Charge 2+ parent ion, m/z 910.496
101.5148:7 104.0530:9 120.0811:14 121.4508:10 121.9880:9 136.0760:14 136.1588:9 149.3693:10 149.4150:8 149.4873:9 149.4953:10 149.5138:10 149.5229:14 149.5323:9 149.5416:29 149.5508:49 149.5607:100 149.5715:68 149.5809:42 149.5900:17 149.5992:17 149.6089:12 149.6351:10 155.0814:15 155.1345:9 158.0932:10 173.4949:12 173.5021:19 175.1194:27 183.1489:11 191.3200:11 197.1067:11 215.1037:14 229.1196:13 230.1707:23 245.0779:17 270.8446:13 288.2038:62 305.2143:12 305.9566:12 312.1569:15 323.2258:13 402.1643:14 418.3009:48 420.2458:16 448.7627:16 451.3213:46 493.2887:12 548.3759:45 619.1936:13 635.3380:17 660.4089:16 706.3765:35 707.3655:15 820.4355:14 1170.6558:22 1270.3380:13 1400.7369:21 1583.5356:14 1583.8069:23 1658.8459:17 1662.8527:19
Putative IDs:
  [+304.2071]-DTEGLIQEINDLR [good, 90%]
Chemical formula: C71[13C]7H131N19[15N]2O28
Explained intensity: 17%
Bonds covered: 6 of 12
From protein: Liprin-beta-1 (Ppfibp1, Q8C8U0)
Protein positions: 199-211
Observed mass: 1818.977 Da
Order not fixed by the main ion series: T2-E3, I6-D11
Interpreted peaks:
- y2, 288.2038
- y1, 175.1194
- y10, 1170.6558
- y12, 1400.7369
- b1, 420.2458
- b4, 707.3655
- b5, 820.4355
- tag ion, 305.2143
- a2, 493.2887
- y1-NH3, 158.0932

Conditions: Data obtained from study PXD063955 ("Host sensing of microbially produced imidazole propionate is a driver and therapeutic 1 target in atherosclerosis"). Sample organism: Mus musculus. Digestion enzyme: trypsin. Fragmentation by HCD; spectra measured on Orbitrap Fusion.